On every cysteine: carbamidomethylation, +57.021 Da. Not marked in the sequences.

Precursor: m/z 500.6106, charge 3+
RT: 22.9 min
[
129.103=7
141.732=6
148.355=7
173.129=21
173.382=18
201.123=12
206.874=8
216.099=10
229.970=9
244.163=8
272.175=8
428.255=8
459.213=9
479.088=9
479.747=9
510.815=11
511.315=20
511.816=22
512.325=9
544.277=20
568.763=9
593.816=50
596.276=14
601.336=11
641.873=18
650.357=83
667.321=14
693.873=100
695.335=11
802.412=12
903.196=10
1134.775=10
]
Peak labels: 693.873 y12^2, 650.357 y11^2, 593.816 y10^2, 173.129 a2, 544.277 y9^2, 201.123 b2, 802.412 y7, 216.099 int TN
Candidate: ISIVERPVTNESR
Match confidence: 0.90
Not ruled out: none
Modified residues: none
Elemental formula: C63H110N20O22
Calculated monoisotopic mass: 1498.8104 Da
Intensity explained: 54%
Protein: Putative GTPase (FEAC_06530, A0A0D8FX37)
Organism: Ferrimicrobium acidiphilum
Measured neutral mass: 1498.810 Da
Peptide ends: one end was not made by the enzyme

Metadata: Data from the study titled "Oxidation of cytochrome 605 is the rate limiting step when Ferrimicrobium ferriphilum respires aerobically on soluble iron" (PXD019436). Taxonomy: Ferrimicrobium acidiphilum DSM 19497. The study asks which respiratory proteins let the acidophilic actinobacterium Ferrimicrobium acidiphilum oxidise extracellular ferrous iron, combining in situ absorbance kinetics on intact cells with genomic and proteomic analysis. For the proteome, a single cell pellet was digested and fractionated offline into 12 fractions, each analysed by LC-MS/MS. The sample: strain: DSM 19497; material: cells. Protein cleavage by trypsin. Fragmentation was carried out by HCD, with Orbitrap Fusion as the instrument.